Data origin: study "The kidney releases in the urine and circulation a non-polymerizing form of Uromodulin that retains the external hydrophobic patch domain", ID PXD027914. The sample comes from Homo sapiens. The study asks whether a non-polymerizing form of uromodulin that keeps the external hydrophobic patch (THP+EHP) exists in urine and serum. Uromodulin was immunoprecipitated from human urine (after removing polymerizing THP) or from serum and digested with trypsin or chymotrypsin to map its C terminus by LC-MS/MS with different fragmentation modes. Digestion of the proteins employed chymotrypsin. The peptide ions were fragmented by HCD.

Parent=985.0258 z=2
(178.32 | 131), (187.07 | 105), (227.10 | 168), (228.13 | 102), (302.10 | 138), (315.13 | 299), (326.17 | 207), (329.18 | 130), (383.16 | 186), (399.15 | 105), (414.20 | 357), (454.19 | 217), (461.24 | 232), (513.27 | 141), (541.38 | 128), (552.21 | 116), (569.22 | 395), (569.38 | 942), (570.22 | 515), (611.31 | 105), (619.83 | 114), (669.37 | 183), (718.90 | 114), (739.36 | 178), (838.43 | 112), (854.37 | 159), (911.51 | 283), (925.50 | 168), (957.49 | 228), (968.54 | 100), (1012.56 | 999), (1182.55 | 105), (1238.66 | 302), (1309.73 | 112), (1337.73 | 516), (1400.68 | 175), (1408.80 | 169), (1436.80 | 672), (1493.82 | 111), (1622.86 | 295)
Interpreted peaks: 187.07 [GE internal] | 227.10 [PE internal] | 228.13 [QV internal] | 315.13 [GEQ internal] | 326.17 [PEV internal] | 329.18 [y3-H2O+] | 414.20 [VGEQ internal] | 541.38 [a5+] | 569.38 [b5+] | 611.31 [PEVVGE internal] | 619.83 [b11++] | 669.37 [b12++] | 718.90 [b13++] | 911.51 [b8+] | 925.50 [b17++] | 957.49 [y9+] | 1012.56 [b9+] | 1238.66 [b11+] | 1309.73 [a12+] | 1337.73 [b12+] | 1400.68 [y13+] | 1408.80 [a13+] | 1436.80 [b13+] | 1493.82 [b14+] | 1622.86 [b15+]
Peptide: SIRLVPNMTPEVVGEQVT [confident, 99%]
Mods: none; Molecular formula: C85H145N23O28S; Calculated mass: 1968.0350 Da; Explained intensity: 71%; Bond coverage: 9 of 17; Protein: Cytosolic non-specific dipeptidase (CNDP2, Q96KP4); Protein positions: 341-358; Neutral mass: 1968.037 Da; Peptide ends: one end was not made by the enzyme